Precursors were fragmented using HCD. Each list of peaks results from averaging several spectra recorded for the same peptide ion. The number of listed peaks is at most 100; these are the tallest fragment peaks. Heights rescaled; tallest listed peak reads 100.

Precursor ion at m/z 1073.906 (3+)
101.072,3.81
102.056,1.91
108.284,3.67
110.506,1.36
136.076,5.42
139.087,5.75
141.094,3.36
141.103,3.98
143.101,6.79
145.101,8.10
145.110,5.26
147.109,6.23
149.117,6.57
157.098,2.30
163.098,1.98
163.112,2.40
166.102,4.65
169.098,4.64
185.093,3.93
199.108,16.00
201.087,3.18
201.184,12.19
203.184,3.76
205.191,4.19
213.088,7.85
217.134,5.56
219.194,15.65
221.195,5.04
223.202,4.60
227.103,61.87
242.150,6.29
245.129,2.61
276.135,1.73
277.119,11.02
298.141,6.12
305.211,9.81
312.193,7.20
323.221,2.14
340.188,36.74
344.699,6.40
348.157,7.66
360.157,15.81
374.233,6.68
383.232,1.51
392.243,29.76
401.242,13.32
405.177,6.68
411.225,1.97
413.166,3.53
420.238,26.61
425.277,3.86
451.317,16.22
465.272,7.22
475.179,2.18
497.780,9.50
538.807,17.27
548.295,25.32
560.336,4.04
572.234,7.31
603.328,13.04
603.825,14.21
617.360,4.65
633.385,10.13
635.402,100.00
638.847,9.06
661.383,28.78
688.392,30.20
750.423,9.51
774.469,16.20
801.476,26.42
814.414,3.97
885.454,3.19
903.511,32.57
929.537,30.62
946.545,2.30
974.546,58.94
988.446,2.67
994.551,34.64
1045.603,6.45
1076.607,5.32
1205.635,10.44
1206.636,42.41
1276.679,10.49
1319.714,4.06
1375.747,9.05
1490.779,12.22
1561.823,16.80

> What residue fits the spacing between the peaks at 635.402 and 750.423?
Spacing 115.021 -> aspartate (D), residue mass 115.027.

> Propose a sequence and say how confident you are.
(itraq8)-SPAGAIQFEAVDAPEIIPDPFDPSK(itraq8) [almost certain]

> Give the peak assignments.
* 451.317 = y1
* 635.402 = y3
* 750.423 = y4
* 994.551 = y6
* 497.780 = y6(2+)
* 1206.636 = y8
* 603.825 = y8(2+)
* 1319.714 = y9
* 392.243 = b1
* 560.336 = b3
* 617.360 = b4
* 688.392 = b5
* 801.476 = b6
* 929.537 = b7
* 1076.607 = b8
* 1205.635 = b9
* 1276.679 = b10
* 1375.747 = b11
* 1490.779 = b12
* 1561.823 = b13
* 242.150 = int GAI
* 298.141 = int APE
* 340.188 = int PEI
* 348.157 = int FEA
* 360.157 = int DPF
* 405.177 = int QFE
* 411.225 = int APEI
* 413.166 = int DAPE
* 475.179 = int DPFD
* 572.234 = int PDPFD
* 101.072 = Imm-Q
* 102.056 = Imm-E
* 305.211 = cleaved tag